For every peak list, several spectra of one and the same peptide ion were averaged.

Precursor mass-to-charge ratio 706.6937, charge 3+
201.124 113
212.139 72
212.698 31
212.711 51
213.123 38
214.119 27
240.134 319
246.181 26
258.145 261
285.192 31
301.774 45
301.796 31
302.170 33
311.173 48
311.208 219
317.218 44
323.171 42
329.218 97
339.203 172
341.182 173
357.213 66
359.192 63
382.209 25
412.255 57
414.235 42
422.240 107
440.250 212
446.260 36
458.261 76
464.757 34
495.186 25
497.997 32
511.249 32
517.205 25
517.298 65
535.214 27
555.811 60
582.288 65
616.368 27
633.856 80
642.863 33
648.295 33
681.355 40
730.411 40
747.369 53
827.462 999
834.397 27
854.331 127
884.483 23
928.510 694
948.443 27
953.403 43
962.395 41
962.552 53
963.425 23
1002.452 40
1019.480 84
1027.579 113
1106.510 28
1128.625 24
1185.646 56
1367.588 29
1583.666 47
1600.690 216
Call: GLM(ox)PNPKVGT(ph)VTPNVAEAVK
Est. probability: 0.98
Chemical formula: C89H153N24O31PS; Theoretical neutral mass: 2117.0592 Da; Explained intensity: 42%; Cleavages seen: 9 of 19; Protein: Large ribosomal subunit protein uL1 (rplA, P0A7L0); Protein's organism: Escherichia coli; Order not shown by the fragments: G1-T10, V19-K20
Fragment matches: y2 (246.181); y3 (317.218); y4 (446.260); y5 (517.298); y6 (616.368); y7 (730.411); y8 (827.462); y8++ (414.235); y9 (928.510); y9++ (464.757); y10 (1027.579); y11-H3PO4++ (555.811); y13-H3PO4++ (633.856); int. KVG (285.192); int. PNV (311.173); int. PNVA (382.209); int. PNVAE (511.249); int. PNVAEA (582.288)

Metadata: This one is from Escherichia coli. Fragmentation: HCD.